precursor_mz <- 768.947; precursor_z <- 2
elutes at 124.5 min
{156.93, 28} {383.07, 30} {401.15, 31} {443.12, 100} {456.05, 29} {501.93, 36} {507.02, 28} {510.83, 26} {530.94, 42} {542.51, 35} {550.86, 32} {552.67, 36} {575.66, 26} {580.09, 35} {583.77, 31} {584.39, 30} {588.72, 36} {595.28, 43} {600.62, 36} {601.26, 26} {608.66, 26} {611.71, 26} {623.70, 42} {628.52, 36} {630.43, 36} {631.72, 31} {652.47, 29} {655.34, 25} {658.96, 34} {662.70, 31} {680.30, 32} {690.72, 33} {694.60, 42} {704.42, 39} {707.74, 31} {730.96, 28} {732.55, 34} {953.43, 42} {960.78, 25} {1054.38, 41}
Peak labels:
| m/z | ion |
|---|---|
| 443.12 | y4 |
| 655.34 | y6 |
| 953.43 | y9 |
| 1054.38 | y10 |
| 156.93 | y1-H2O |
| 680.30 | b8-H2O |
| 584.39 | b7 or y11 2+ |
Ranked matches:
- GLGAALTNALLVPGNR (0.90)
Explained intensity: 22%
Cleavages seen: 4 of 15
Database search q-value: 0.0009
Organism: Cupriavidus necator
Observed mass: 1535.879 Da

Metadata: Origin (species): Cupriavidus necator H16. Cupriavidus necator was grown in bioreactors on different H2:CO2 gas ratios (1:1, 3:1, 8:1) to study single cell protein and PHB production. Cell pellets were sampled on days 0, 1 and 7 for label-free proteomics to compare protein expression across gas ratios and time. Sample details: strain: H16 (ATCC 17699); material: cell pellet; medium: defined minimal medium DSM 55 modified. Proteolysis was carried out with trypsin. MS/MS acquired on Orbitrap Fusion Lumos. The fragment scans are low resolution (about ±0.5 m/z).